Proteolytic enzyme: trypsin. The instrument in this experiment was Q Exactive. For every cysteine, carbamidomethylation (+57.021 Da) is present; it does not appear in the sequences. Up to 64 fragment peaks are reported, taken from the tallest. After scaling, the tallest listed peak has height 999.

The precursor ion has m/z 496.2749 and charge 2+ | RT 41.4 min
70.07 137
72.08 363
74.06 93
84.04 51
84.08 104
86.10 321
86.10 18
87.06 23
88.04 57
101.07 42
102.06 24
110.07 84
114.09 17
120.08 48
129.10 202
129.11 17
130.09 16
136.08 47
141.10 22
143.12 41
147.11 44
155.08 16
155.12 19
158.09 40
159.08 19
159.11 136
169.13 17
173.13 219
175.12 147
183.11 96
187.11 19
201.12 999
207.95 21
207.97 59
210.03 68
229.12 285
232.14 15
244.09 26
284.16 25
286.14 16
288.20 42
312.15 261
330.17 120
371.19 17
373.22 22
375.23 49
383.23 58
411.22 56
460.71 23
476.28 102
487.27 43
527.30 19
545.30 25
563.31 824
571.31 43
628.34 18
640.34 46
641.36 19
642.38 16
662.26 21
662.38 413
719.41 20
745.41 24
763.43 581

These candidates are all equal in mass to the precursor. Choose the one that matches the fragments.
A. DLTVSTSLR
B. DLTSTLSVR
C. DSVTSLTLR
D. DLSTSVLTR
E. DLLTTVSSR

Selected: A, DLTVSTSLR. Matched b and y fragment ions: 9 for A, 5 for B, 2 for C, 3 for D and 3 for E.

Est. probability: 99%
Assignments: 201.12: a2; 563.31: y5; 763.43: y7; 662.38: y6; 72.08: Imm-V; 86.10: Imm-L/I; 229.12: b2; 312.15: b3-18; 175.12: y1; 159.11: internal-VS-28; 330.17: b3; 476.28: y4; 74.06: Imm-T; 88.04: a1; 411.22: b4-18; 375.23: y3; 487.27: p-18^2; 288.20: y2; 158.09: y1-17; 545.30: y5-18; 745.41: y7-18; 373.22: y7-18^2; 187.11: internal-VS; 129.11: Imm-R